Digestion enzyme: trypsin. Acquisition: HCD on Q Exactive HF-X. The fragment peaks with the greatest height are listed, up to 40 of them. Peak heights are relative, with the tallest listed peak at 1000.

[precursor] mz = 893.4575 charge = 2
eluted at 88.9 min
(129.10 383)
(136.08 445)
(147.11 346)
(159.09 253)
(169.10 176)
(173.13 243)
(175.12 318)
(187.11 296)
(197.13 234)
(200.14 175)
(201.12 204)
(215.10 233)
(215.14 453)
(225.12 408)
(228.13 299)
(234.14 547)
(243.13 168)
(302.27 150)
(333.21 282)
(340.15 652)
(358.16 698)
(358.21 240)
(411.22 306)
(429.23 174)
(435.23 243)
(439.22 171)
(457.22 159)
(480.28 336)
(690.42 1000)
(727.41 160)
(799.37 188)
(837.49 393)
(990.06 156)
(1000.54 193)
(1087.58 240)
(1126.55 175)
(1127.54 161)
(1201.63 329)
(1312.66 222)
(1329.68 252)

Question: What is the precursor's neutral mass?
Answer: It is 1784.900 Da, since (m/z − 1.00728) × 2 gives that value.

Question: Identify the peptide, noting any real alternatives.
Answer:
1. ELDVQNSYFPLFVSK | 99%

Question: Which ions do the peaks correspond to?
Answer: 147.11 y1 | 234.14 y2 | 333.21 y3 | 480.28 y4 | 690.42 y6 | 837.49 y7 | 1087.58 y9 | 1201.63 y10 | 1329.68 y11 | 243.13 b2 | 358.16 b3 | 129.10 y1-H2O | 1312.66 y11-NH3 | 225.12 b2-H2O | 340.15 b3-H2O | 439.22 b4-H2O | 215.14 a2 | 169.10 internal VS-H2O | 187.11 internal VS | 200.14 internal VQ-CO | 215.10 internal DV | 228.13 internal VQ | 358.21 internal FPL | 136.08 imm(Y)